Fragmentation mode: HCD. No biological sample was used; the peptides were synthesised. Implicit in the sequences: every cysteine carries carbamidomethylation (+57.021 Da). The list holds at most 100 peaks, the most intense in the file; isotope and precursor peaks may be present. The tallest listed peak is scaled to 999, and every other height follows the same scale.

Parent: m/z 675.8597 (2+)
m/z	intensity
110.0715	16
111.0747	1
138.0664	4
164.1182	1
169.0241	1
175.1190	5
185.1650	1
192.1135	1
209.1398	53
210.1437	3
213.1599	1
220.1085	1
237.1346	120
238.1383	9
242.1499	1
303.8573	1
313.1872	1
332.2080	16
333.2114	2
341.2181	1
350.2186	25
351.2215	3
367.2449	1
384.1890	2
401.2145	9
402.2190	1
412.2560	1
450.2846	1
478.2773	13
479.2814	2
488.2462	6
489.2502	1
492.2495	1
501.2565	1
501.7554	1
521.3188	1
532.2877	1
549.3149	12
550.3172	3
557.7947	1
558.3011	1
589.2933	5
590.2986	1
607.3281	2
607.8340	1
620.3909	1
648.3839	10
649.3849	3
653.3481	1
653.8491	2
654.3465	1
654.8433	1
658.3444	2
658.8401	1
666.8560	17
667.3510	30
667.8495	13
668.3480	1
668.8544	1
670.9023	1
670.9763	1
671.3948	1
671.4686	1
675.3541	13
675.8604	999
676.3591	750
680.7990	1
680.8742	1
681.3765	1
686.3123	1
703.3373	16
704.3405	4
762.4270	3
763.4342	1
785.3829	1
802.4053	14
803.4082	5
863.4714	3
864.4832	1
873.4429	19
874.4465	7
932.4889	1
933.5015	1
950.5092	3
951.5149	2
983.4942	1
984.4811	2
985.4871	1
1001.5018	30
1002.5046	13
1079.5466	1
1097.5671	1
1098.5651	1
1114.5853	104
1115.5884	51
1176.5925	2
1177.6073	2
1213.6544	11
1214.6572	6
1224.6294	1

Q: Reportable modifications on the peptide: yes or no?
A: No, none to report.

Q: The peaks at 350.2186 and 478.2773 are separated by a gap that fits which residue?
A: The spacing comes out at 128.0587. That corresponds to glutamine (Q), residue mass 128.0586.

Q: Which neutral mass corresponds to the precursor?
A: Neutral mass: 1349.705 Da; formula: (m/z − 1.00728) × 2.

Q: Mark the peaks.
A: 175.1190 y1 +R | 401.2145 y3 +PE | 488.2462 y4 +S | 589.2933 y5 +T | 703.3373 y6 +N | 802.4053 y7 +V | 873.4429 y8 +A | 1001.5018 y9 +Q | 501.2565 y9^2 | 1114.5853 y10 +I | 557.7947 y10^2 | 1213.6544 y11 +V | 607.3281 y11^2 | 237.1346 b2 +HV | 350.2186 b3 +I | 478.2773 b4 +Q | 549.3149 b5 +A | 648.3839 b6 +V | 762.4270 b7 +N | 863.4714 b8 +T | 950.5092 b9 +S | 1176.5925 b11 +PE | 384.1890 y3-NH3 | 686.3123 y6-NH3 | 785.3829 y7-NH3 | 983.4942 y9-H2O | 984.4811 y9-NH3 | 492.2495 y9-H2O^2 | 1097.5671 y10-NH3 | 332.2080 b3-H2O | 532.2877 b5-NH3 | 932.4889 b9-H2O | 209.1398 a2 | 450.2846 a4 | 521.3188 a5 | 620.3909 a6 | 666.8560 precursor-H2O^2 | 667.3510 precursor-NH3^2 | 675.8604 precursor^2 | 185.1650 VI-CO internal | 213.1599 VI internal | 242.1499 IQ internal | 313.1872 IQA internal | 341.2181 VIQ internal | 412.2560 VIQA internal | 110.0715 imm(H) | 111.0747 imm(H) M+1 | 210.1437 a2 M+1 | 238.1383 b2 M+1 | 333.2114 b3-H2O M+1 | 351.2215 b3 M+1 | 402.2190 y3 M+1 | 479.2814 b4 M+1 | 489.2502 y4 M+1 | 501.7554 y9^2 M+1 | 550.3172 b5 M+1 | 558.3011 y10^2 M+1 | 590.2986 y5 M+1 | 607.8340 y11^2 M+1 | 649.3849 b6 M+1 | 667.8495 precursor-NH3^2 M+1 | 668.3480 precursor-NH3^2 M+2 | 668.8544 precursor-NH3^2 M+3 | 676.3591 precursor^2 M+1 | 704.3405 y6 M+1 | 763.4342 b7 M+1 | 803.4082 y7 M+1 | 874.4465 y8 M+1 | 951.5149 b9 M+1 | 985.4871 y9-NH3 M+1 | 1002.5046 y9 M+1 | 1098.5651 y10-NH3 M+1 | 1115.5884 y10 M+1 | 1214.6572 y11 M+1

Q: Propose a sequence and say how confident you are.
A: HVIQAVNTSPER
Confidence: almost certain

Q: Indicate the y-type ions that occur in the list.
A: y1, y3, y4, y5, y6, y7, y8, y9, y10 and y11.

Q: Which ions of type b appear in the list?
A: b2, b3, b4, b5, b6, b7, b8, b9 and b11.

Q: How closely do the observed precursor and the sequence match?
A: A theoretical m/z of 675.8599 puts the error at -0.2 ppm.

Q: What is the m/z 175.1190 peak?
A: Peak at m/z 175.1190, assigned y1: the last residue (R), charge 1+.